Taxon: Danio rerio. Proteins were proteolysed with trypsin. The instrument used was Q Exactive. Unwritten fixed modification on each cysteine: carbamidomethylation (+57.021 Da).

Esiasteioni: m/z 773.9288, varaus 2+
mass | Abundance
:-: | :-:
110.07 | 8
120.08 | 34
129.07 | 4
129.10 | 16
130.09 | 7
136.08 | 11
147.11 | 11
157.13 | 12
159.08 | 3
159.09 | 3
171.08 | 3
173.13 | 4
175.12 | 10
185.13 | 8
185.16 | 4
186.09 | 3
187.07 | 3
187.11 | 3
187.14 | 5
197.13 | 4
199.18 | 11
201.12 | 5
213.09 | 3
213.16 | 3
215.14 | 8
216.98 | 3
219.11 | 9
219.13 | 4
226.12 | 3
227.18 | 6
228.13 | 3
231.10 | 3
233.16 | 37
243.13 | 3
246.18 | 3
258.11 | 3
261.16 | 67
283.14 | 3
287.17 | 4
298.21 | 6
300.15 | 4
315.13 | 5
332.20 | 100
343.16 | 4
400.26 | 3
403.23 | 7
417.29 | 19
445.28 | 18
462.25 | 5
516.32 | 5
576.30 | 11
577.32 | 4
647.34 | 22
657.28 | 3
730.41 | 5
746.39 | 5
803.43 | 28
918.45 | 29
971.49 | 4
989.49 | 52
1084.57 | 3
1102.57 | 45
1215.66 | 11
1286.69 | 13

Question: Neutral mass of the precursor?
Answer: 1545.843 Da, where the mass equals 2 times (m/z − 1.00728).

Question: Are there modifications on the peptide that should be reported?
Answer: Nope.

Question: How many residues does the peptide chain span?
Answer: The peptide is 15 residues long.

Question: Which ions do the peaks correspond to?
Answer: 332.20 b3, 261.16 b2, 989.49 y10, 1102.57 y11, 233.16 a2, 120.08 imm F, 918.45 y9, 803.43 y8, 647.34 y6, 417.29 a4, 445.28 b4, 129.10 y1-H2O, 1286.69 y13, 157.13 int AI-CO, 1215.66 y12, 576.30 y5, 147.11 y1, 199.18 int II-CO, 219.11 int FA, 185.13 int AI, 130.09 y1-NH3, 298.21 int AII, 227.18 int II, 462.25 y4, 315.13 int ANE, 746.39 y7, 971.49 y10-H2O, 343.16 int ADGV, 300.15 int IAD, 159.08 int AD-CO, 246.18 y2, 187.07 int AD, 186.09 int AN, 228.13 int GVA, 1084.57 y11-H2O, 187.11 int SV

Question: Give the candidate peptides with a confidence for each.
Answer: IFAIIADGVANESVK, probability 0.99

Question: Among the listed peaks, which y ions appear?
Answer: y1, y2, y4, y5, y6, y7, y8, y9, y10, y11, y12 and y13.

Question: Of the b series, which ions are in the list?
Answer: b2, b3 and b4.